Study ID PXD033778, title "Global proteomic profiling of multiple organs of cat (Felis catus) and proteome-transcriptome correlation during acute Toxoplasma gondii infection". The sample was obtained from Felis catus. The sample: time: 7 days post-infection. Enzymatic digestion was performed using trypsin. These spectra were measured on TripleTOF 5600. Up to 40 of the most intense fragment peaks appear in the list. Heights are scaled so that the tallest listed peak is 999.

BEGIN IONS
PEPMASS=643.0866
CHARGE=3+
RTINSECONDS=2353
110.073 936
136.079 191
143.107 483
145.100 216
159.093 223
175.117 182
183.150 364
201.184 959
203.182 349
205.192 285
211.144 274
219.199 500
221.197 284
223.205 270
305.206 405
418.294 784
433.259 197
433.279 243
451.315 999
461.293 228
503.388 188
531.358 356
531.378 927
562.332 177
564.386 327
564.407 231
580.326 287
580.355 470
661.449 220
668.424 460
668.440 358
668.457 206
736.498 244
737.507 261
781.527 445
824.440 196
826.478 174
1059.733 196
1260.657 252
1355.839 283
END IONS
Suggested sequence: [iTRAQ8plex]-LLHLPLSLTALK[iTRAQ8plex]
Assignment confidence: 99%
Alternatives: none
Theoretical neutral mass: 1926.2491 Da
Cleavages seen: 7 of 11
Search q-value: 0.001
Protein match: Leucine rich repeat containing 1 (LRRC1, A0ABI7ZD90)
Position in protein: 413-424
Neutral mass: 1926.238 Da
Fragment assignments: 451.315 -> y1; 110.073 -> Imm-H; 531.378 -> b2; 418.294 -> b1; 781.527 -> b4; 668.440 -> b3; 736.498 -> y4; 564.407 -> y2; 503.388 -> a2